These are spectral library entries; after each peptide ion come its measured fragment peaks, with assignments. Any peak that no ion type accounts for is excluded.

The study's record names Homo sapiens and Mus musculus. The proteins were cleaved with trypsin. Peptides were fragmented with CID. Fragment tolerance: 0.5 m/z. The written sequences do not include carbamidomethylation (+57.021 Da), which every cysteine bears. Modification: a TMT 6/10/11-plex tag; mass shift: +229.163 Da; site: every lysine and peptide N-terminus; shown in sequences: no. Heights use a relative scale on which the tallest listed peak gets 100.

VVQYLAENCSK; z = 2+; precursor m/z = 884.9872
	329.4=2 = b1
	556.4=3 = b3
	557.4=1 = b3 isotope
	832.4=4 = b5
	833.3=1 = b5 isotope
	849.4=100 = y5-NH3
	866.4=4 = y5
	937.5=6 = y6
	938.5=1 = y6 isotope
	1050.4=4 = y7
	1213.3=3 = y8
Match confidence: secure

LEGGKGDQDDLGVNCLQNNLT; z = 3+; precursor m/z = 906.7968
	472.2=8 = b2
	679.8=11 = b9²⁺
	794.0=52 = b11²⁺
	872.3=100 = b13²⁺
	929.4=29 = b14²⁺
	976.3=21 = y8
	1065.8=24 = b16²⁺
	1124.2=8 = y19²⁺
	1129.9=27 = b17²⁺
	1132.4=16 = y10
	1133.4=8 = y10 isotope
	1187.0=24 = b18²⁺
	1188.5=7 = y20²⁺
Match confidence: secure

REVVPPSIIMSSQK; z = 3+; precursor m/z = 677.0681
	376.2=20 = y1
	377.3=3 = y1 isotope
	497.9=9 = b7²⁺
	504.2=16 = y2
	554.4=33 = b8²⁺
	591.3=24 = y3
	592.4=3 = y3 isotope
	611.0=100 = b9²⁺
	659.0=30 = y10²⁺
	671.2=16 = p-H2O³⁺
	713.4=10 = b4
	714.4=5 = b4 isotope
	720.1=27 = b11²⁺
	763.6=14 = b12²⁺
	793.5=3 = b5-NH3
	809.4=24 = y5
	827.5=17 = b13²⁺
Match confidence: secure

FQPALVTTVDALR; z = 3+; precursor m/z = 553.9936
	388.2=15 = y7²⁺
	393.7=26 = b5²⁺
	438.0=13 = y8²⁺
	443.4=70 = b6²⁺
	474.2=38 = y4
	475.2=5 = y4 isotope
	493.8=58 = b7²⁺
	535.5=100 = b8-H2O²⁺
	544.3=40 = b8²⁺
	548.0=70 = p-H2O³⁺
	573.2=54 = y5
	594.0=25 = b9²⁺
	673.3=11 = b4
	674.3=31 = y6
	675.2=7 = y6 isotope
	687.1=18 = b11²⁺
	743.4=25 = b12²⁺
	775.3=51 = y7
	786.5=24 = b5
	787.6=10 = b5 isotope
	885.5=14 = b6
	987.5=7 = y9
Match confidence: secure

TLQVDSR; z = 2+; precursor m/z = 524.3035
	244.1=2 = y2-H2O
	245.1=5 = y2-NH3
	262.1=64 = y2
	515.5=6 = p-H2O²⁺
	572.4=3 = b3
	671.4=1 = b4
	786.6=100 = b5
Match confidence: probable

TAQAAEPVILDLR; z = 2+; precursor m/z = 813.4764
	288.3=60 = y2
	402.3=8 = b2
	530.3=14 = b3
	601.4=33 = b4
	672.3=26 = b5
	784.3=7 = b6-NH3
	801.4=100 = b6
	804.8=66 = p-H2O²⁺
	825.5=37 = y7
	826.5=19 = y7 isotope
	954.3=12 = y8
	997.7=14 = b8
	1025.6=27 = y9
	1026.5=17 = y9 isotope
	1096.5=19 = y10
	1110.6=13 = b9
	1223.6=26 = b10
	1295.5=8 = y12
	1338.4=81 = b11
	1339.5=59 = b11 isotope
Match confidence: secure